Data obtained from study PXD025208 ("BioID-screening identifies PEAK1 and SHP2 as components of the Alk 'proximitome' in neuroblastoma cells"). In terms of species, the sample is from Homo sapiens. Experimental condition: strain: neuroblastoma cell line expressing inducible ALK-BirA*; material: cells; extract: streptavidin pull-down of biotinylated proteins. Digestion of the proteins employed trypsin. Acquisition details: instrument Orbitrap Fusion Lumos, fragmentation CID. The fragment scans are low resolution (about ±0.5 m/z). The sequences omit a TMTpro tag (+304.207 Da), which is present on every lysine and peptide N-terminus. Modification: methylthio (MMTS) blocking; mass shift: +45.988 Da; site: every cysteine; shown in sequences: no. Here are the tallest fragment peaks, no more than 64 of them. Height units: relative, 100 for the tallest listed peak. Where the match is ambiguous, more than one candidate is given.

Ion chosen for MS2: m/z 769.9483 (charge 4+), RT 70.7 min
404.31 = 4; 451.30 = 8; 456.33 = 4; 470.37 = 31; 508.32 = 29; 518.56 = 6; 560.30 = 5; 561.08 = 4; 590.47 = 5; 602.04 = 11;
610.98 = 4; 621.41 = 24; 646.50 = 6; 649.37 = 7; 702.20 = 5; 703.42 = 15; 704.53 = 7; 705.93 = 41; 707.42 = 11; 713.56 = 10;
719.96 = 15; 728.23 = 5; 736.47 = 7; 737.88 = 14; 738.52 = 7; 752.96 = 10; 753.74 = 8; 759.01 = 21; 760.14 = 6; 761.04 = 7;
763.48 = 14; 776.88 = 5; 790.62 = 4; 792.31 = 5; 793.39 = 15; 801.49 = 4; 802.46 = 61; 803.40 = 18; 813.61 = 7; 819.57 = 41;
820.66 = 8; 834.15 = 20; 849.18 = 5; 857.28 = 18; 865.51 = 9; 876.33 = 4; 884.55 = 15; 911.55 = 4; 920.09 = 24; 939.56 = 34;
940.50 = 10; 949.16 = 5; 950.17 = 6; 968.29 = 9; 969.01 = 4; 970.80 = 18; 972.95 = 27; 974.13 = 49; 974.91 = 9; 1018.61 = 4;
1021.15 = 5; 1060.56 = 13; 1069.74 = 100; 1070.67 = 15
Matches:
1. VEGIVHPTTAEIDLKEDIGK: near certain
Calculated mass: 3075.7638 Da; Mass error: +0.1 ppm; Share of listed intensity explained: 65%; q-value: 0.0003; Taxon: Homo sapiens; Observed mass: 3075.764 Da; Order taken from the database: E2-G3
Labelled peaks:
404.31 → b1
451.30 → y1
470.37 → b6 2+
508.32 → y2
590.47 → b3
621.41 → y3
649.37 → y6 2+
703.42 → b4
704.53 → b4 isotope
705.93 → y7 2+
713.56 → y14 3+
719.96 → b11 2+
736.47 → y4
763.48 → y8 2+
802.46 → b5
803.40 → b5 isotope
819.57 → b17 3+
834.15 → b13 2+
857.28 → b18 3+
865.51 → y5
884.55 → y10 2+
920.09 → y11 2+
939.56 → b6
940.50 → b6 isotope
970.80 → y12 2+
1018.61 → b7-H2O
1021.15 → y13 2+
1060.56 → y14-H2O 2+
1069.74 → y14 2+